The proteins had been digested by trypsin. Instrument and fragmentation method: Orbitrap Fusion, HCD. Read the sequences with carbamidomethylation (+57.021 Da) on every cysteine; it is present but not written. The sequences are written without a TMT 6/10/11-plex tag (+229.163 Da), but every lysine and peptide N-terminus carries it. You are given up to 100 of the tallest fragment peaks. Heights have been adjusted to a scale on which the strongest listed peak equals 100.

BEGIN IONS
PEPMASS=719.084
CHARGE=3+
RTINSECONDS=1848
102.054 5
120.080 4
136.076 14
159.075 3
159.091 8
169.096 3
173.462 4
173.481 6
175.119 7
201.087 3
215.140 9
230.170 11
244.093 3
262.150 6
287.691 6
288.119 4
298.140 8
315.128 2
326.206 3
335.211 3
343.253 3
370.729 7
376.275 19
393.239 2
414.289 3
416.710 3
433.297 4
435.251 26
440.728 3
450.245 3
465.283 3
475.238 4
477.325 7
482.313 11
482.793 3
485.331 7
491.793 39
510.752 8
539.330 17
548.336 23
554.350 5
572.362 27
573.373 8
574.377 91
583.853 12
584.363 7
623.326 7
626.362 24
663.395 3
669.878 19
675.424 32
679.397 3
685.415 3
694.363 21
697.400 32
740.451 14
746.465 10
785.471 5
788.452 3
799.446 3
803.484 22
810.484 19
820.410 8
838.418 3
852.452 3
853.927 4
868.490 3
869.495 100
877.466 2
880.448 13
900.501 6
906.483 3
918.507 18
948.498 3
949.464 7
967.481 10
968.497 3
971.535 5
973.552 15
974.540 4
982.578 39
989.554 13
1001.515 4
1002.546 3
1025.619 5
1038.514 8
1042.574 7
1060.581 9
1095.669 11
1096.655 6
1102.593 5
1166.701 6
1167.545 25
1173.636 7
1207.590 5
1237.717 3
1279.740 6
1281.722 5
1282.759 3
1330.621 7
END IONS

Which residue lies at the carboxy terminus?
The residue is lysine (K).

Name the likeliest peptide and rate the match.
LAASPAEILAADGATPTK (99%)

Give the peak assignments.
102.054 = imm E | 159.075 = int. AS | 169.096 = int. PA | 201.087 = int. AE | 230.170 = cleaved tag | 244.093 = int. ADG | 287.691 = y3^2+ | 298.140 = int. PAE | 315.128 = int. AADG | 343.253 = b1 | 376.275 = y1 | 393.239 = y6-H2O^2+ | 414.289 = b2 | 477.325 = y2 | 485.331 = b3 | 554.350 = b4-H2O | 572.362 = b4 | 574.377 = y3 | 675.424 = y4 | 740.451 = b6 | 746.465 = y5 | 785.471 = y6-H2O | 803.484 = y6 | 869.495 = b7 | 900.501 = y7-H2O | 918.507 = y7 | 971.535 = y8-H2O | 982.578 = b8 | 989.554 = y8 | 1042.574 = y9-H2O | 1060.581 = y9 | 1095.669 = b9 | 1166.701 = b10 | 1237.717 = b11

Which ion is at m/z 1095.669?
m/z 1095.669 is labelled b9, which refers to the first 9 residues (LAASPAEIL), charge 1+.

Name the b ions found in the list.
b1, b2, b3, b4, b6, b7, b8, b9, b10 and b11.